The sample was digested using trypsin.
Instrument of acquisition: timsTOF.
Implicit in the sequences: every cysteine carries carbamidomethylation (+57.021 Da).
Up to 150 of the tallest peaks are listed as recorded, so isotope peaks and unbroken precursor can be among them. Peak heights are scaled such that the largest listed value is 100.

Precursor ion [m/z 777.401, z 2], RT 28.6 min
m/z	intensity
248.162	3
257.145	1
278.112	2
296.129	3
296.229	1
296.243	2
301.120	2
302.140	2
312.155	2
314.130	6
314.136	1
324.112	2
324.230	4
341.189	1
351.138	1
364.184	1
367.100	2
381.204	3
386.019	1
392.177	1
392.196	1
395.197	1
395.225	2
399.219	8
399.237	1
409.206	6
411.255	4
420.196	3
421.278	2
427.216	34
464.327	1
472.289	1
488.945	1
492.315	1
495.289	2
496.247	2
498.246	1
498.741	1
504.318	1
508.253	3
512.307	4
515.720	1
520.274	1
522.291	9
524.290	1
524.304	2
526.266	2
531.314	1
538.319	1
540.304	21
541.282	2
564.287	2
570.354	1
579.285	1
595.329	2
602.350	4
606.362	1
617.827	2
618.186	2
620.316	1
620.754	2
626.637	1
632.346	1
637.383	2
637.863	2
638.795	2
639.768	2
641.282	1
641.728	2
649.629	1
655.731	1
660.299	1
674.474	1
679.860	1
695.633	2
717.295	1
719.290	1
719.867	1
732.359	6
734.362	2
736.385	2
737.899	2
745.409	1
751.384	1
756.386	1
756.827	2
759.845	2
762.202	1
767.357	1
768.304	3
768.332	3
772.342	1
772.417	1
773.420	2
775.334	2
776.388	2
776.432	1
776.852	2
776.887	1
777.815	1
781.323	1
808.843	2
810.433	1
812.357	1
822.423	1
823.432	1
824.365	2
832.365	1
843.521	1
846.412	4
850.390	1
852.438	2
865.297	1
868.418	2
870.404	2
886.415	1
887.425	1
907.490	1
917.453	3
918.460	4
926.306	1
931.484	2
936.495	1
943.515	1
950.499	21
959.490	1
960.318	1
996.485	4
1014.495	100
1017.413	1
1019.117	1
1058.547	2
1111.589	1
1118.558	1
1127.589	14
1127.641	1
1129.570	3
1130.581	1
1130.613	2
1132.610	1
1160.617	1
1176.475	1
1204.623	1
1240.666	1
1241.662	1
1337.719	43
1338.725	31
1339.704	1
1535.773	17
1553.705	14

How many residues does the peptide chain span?
Residues: 14.

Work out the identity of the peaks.
248.162 [y(2)], 395.197 [y(3)], 496.247 [y(4)], 732.359 [y(6)], 846.412 [y(7)], 917.453 [y(8)], 1014.495 [y(9)], 1127.589 [y(10)], 564.287 [y(10)^2], 1240.666 [y(11)], 1337.719 [y(12)], 314.130 [b(3)], 427.216 [b(4)], 540.304 [b(5)], 822.423 [b(8)], 959.490 [b(9)], 1058.547 [b(10)], 531.314 [y(5)-64], 950.499 [y(9)-64], 996.485 [y(9)-18], 498.741 [y(9)-18^2], 296.129 [b(3)-18], 409.206 [b(4)-18], 522.291 [b(5)-18], 399.219 [a(4)], 512.307 [a(5)], 411.255 [SPLL internal], 420.196 [PANH internal], 421.278 [PLLP internal], 492.315 [PLLPA internal], 606.362 [PLLPAN internal], 620.316 [PANHVT internal], 823.432 [b(8) 13C], 1241.662 [y(11) 13C], 1338.725 [y(12) 13C]

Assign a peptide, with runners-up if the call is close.
ESPLLPANHVTM[Oxidation]TK, probability 0.99

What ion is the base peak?
The signal at m/z 1014.495 corresponds to y(9), namely the last 9 residues (PANHVTMTK), charge 1+.

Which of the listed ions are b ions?
b3, b4, b5, b8, b9 and b10.

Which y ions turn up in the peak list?
y2, y3, y4, y6, y7, y8, y9, y10, y11 and y12.

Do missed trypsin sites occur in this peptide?
Missed cleavages: none.